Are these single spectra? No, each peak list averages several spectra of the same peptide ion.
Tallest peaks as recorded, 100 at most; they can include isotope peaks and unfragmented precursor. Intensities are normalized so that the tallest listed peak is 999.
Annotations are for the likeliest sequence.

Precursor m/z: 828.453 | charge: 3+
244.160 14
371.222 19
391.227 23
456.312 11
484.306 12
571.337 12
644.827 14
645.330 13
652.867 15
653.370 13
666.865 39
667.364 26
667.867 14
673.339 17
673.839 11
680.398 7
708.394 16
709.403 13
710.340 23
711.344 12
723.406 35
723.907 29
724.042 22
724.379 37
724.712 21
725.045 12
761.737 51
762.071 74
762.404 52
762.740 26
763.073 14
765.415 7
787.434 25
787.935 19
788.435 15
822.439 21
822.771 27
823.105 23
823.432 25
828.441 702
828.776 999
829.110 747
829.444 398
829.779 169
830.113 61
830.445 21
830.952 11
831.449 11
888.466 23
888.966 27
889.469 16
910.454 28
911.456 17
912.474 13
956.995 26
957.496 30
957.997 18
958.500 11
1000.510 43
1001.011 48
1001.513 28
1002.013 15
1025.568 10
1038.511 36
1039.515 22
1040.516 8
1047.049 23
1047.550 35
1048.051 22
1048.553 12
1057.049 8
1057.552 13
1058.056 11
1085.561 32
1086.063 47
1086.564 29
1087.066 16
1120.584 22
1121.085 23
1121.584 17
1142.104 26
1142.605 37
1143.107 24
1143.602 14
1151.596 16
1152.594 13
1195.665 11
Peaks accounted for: 244.160 [y(2) +PK]; 391.227 [y(3) +F]; 710.340 [y(6) +GFD]; 910.454 [y(8) +SL]; 1038.511 [y(9) +Q]; 1151.596 [y(10) +L]; 644.827 [y(11)++ +H]; 673.339 [y(12)++ +G]; 888.466 [y(16)++]; 956.995 [y(17)++ +H]; 1000.510 [y(18)++ +S]; 1057.049 [y(19)++ +L]; 1085.561 [y(20)++ +G]; 724.042 [y(20)+++]; 1142.104 [y(21)++ +L]; 761.737 [y(21)+++]; 371.222 [b(4)]; 484.306 [b(5) +L]; 571.337 [b(6) +S]; 708.394 [b(7) +H]; 765.415 [b(8) +G]; 912.474 [b(9) +F]; 1025.568 [b(10) +L]; 1195.665 [b(12) +LG]; 666.865 [b(13)++ +H]; 723.406 [b(14)++ +L]; 787.434 [b(15)++ +Q]; 1047.049 [b(20)++]; 1120.584 [b(21)++ +F]; 456.312 [a(5)]; 680.398 [a(7)]; 822.439 [parent-H2O+++]; 828.441 [parent+++]; 645.330 [y(11)++ M+1]; 667.364 [b(13)++ M+1]; 667.867 [b(13)++ M+2]; 673.839 [y(12)++ M+1]; 709.403 [b(7) M+1]; 711.344 [y(6) M+1]; 723.907 [b(14)++ M+1]; 724.379 [y(20)+++ M+1]; 724.712 [y(20)+++ M+2]; 725.045 [y(20)+++ M+3]; 762.071 [y(21)+++ M+1]; 762.404 [y(21)+++ M+2]; 762.740 [y(21)+++ M+3]; 787.935 [b(15)++ M+1]; 788.435 [b(15)++ M+2]; 822.771 [parent-H2O+++ M+1]; 823.105 [parent-H2O+++ M+2]; 823.432 [parent-H2O+++ M+3]; 828.776 [parent+++ M+1]; 829.110 [parent+++ M+2]; 829.444 [parent+++ M+3]; 888.966 [y(16)++ M+1]; 889.469 [y(16)++ M+2]; 911.456 [y(8) M+1]; 957.496 [y(17)++ M+1]; 957.997 [y(17)++ M+2]; 958.500 [y(17)++ M+3]; 1001.011 [y(18)++ M+1]; 1001.513 [y(18)++ M+2]; 1002.013 [y(18)++ M+3]; 1039.515 [y(9) M+1]; 1040.516 [y(9) M+2]; 1047.550 [b(20)++ M+1]; 1048.051 [b(20)++ M+2]; 1048.553 [b(20)++ M+3]; 1057.552 [y(19)++ M+1]; 1058.056 [y(19)++ M+2]; 1086.063 [y(20)++ M+1]; 1086.564 [y(20)++ M+2]; 1087.066 [y(20)++ M+3]; 1121.085 [b(21)++ M+1]; 1121.584 [b(21)++ M+2]; 1142.605 [y(21)++ M+1]; 1143.107 [y(21)++ M+2]; 1143.602 [y(21)++ M+3]; 1152.594 [y(10) M+1]
Call: SILGLSHGFLLGHLQSLGFDFPK - 0.99
Modifications: none; Calculated monoisotopic mass: 2482.3373 Da; Backbone bonds with an ion: 17 of 22; Order taken from the database: S1-I2, S16-L17, G18-D20, P22-K23

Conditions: The sample was prepared from Zea mays. The technique used to fragment the peptides was CID.